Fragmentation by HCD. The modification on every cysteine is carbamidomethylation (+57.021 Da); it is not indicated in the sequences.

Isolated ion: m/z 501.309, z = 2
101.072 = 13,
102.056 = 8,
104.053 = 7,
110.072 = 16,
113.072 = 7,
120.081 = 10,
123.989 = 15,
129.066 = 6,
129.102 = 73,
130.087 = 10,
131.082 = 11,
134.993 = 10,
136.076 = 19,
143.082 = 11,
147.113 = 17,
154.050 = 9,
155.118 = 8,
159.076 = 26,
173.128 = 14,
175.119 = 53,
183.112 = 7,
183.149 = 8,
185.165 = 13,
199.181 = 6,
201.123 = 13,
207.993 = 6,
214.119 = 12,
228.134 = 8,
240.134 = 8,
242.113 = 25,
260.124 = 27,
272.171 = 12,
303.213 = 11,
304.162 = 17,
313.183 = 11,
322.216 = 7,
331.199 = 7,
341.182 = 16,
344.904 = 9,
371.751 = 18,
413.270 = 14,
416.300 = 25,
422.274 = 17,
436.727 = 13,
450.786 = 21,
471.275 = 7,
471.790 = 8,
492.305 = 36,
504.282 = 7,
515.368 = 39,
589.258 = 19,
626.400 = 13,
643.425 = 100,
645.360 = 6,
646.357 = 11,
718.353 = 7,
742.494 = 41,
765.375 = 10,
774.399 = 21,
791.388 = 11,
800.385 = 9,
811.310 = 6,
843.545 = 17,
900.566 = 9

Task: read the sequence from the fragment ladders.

Precursor m/z = 501.309, charge = 2+, neutral mass = 1000.603 Da.

Here is the y series, read from the C-terminus and starting from water plus a proton (19.018):
y1 175.119: +156.101 = R
y2 303.213: +128.094 = K
y3 416.300: +113.087 = L/I
y4 515.368: +99.068 = V
y5 643.425: +128.057 = Q
y6 742.494: +99.069 = V
y7 843.545: +101.051 = T
y8 900.566: +57.021 = G
End of the y ladder to MH+: 101.04 = T

b fragments, read from the N-terminus, starting with one proton (1.007):
b2 159.076: +158.069 = tentatively A + S, or G + T, order unknown
b3 260.124: +101.048 = T

The peptide TGTVQVLKR is the match, with a theoretical mass of 1000.603 Da. The mass differences alone cannot distinguish L from I.

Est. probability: 99%
Fragment annotation: imm(Q) = 101.072 | a2 = 131.082 | b2 = 159.076 | TV-CO internal = 173.128 | y1 = 175.119 | TV-H2O internal = 183.112 | TV internal = 201.123 | VQ internal = 228.134 | b3-H2O = 242.113 | b3 = 260.124 | y2 = 303.213 | y5^2 = 322.216 | b4-H2O = 341.182 | y6^2 = 371.751 | y7-H2O^2 = 413.270 | y3 = 416.300 | y7^2 = 422.274 | y8^2 = 450.786 | prec-H2O^2 = 492.305 | y4 = 515.368 | y5-NH3 = 626.400 | y5 = 643.425 | y6 = 742.494 | y7 = 843.545 | y8 = 900.566